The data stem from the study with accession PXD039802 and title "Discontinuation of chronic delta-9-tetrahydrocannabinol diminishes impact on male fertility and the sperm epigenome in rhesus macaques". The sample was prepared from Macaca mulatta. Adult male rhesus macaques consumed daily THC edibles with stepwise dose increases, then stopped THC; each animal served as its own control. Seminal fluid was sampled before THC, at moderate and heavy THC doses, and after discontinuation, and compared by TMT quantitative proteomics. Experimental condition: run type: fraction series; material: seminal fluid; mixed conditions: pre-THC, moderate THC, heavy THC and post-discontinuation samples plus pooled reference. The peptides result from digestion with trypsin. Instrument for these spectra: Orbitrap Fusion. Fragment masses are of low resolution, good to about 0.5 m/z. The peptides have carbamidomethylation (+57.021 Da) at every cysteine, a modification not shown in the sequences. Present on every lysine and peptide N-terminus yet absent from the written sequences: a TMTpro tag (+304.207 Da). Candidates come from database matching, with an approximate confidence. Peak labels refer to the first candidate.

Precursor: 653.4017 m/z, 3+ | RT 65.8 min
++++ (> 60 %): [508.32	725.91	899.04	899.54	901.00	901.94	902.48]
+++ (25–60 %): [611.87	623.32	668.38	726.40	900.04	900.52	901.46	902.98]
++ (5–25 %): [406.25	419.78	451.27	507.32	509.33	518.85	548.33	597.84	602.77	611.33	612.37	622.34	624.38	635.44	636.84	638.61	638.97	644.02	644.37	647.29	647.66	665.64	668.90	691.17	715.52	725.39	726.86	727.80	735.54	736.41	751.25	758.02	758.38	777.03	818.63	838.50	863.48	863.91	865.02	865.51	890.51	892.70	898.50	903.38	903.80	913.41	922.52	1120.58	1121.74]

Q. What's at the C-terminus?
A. Residue: lysine (K).

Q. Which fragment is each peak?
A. y1 +K at 451.27, y2 +G at 508.32, y3 +D at 623.32, y4 +L at 736.41, y5 +W at 922.52, y7 +PT at 1120.58, y8 2+ +K at 777.03, b1 +T at 406.25, b2 +K at 838.50, b2 2+ at 419.78, b4 2+ +PT at 518.85, b5 2+ +W at 611.87, b6 2+ +L at 668.38, b7 2+ +D at 725.91, precursor-H2O 3+ at 647.66, y2 isotope at 509.33, y3 isotope at 624.38, y7 isotope at 1121.74

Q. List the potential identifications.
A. TKPTWLDGK
Reliability: high
Next best: nothing close

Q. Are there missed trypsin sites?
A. Zero.